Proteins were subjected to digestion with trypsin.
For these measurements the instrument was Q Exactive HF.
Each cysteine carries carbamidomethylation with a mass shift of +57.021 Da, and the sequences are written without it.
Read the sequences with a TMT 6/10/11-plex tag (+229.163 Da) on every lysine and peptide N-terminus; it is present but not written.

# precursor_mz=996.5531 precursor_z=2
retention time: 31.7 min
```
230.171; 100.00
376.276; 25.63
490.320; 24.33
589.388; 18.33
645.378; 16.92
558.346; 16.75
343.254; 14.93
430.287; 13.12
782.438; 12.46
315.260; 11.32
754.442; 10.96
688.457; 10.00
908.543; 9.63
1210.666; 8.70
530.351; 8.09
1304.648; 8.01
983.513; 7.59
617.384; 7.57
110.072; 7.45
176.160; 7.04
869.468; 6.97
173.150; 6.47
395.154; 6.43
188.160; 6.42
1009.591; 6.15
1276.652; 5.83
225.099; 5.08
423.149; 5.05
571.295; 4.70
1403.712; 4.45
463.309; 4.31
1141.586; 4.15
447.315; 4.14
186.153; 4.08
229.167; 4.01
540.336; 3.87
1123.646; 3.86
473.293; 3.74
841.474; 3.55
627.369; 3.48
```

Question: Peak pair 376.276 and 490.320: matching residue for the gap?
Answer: A gap of 114.044 fits asparagine (N), residue mass 114.043.

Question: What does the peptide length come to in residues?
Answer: Peptide length = 14 residues.

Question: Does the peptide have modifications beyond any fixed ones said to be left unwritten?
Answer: The answer is no.

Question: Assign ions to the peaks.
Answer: 110.072 immonium H, 225.099 internal SH, 230.171 whole tag, 315.260 a1, 343.254 b1, 376.276 y1, 430.287 b2, 473.293 y2-NH3, 490.320 y2, 530.351 a3, 540.336 b3-H2O, 558.346 b3, 571.295 b9^2, 589.388 y3, 617.384 a4, 627.369 b4-H2O, 645.378 b4, 688.457 y4, 754.442 a5, 782.438 b5, 841.474 a6, 869.468 b6, 908.543 y6, 983.513 b7, 1009.591 y7, 1141.586 b9, 1210.666 y9, 1276.652 a10, 1304.648 b10, 1403.712 b11

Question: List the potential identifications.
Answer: LSQSHSNTGYVVNK
Conf.: 99%

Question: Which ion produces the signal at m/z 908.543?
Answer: mz=908.543; ion=y6; description=the last 6 residues (GYVVNK), charge 1+

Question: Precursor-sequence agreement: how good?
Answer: Taking 996.5494 as the calculated m/z, the error equals +3.7 ppm.

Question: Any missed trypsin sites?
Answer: No missed sites.

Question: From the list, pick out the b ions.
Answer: b1, b2, b3, b4, b5, b6, b7, b9, b10 and b11.